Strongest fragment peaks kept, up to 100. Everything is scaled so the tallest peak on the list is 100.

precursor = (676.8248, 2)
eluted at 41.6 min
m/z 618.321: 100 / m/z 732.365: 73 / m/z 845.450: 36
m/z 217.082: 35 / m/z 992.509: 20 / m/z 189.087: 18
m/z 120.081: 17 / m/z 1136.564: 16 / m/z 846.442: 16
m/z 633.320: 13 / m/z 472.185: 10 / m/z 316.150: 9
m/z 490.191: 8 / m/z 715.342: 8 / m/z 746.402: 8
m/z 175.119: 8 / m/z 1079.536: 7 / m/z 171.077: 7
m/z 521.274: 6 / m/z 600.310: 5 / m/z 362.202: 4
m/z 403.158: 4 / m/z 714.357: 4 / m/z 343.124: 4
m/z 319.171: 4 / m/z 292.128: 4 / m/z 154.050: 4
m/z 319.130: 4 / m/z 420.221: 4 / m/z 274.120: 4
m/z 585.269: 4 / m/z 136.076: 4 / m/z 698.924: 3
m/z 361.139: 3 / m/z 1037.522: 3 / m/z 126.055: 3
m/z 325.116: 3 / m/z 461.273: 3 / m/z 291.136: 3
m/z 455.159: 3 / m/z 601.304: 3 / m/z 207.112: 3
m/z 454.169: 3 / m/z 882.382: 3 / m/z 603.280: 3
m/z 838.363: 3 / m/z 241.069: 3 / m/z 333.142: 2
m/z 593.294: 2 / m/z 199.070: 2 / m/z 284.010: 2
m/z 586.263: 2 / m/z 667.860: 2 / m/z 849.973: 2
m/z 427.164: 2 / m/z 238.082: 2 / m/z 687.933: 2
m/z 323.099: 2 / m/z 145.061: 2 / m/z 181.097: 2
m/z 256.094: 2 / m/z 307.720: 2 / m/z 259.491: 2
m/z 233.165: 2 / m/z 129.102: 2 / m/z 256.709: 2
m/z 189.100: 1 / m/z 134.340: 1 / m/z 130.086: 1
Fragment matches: 618.32 y6 | 732.37 y7 | 845.45 y8 | 217.08 b2 | 992.51 y9 | 189.09 a2 | 120.08 imm. F | 1136.56 y11 | 633.32 y12++ | 490.19 b5-H2O | 715.34 y7-NH3 | 175.12 y1 | 1079.54 y10 | 521.27 y5 | 600.31 y6-H2O | 714.36 y7-H2O | 343.12 b4-H2O | 319.17 y3 | 292.13 int GSF | 420.22 y4 | 274.12 int GSF-H2O | 361.14 b4 | 601.30 y6-NH3 | 603.28 b6-H2O | 333.14 a4 | 199.07 b2-H2O | 145.06 int GS | 256.09 b3-H2O
Suggested sequence: SEGSFLNPTTGSR
Confidence in the match: secure
Alternatives: none in contention
Chemical formula: C56H89N17O22 | Calculated mass: 1351.6368 Da | Precursor error: -1.3 ppm | Matched intensity: 74% | Bonds covered: 11 of 12 | Neutral mass: 1351.635 Da | Residues the ladder does not order: G11-S12

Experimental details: The sample was prepared from Homo sapiens. How were the ions fragmented? By HCD.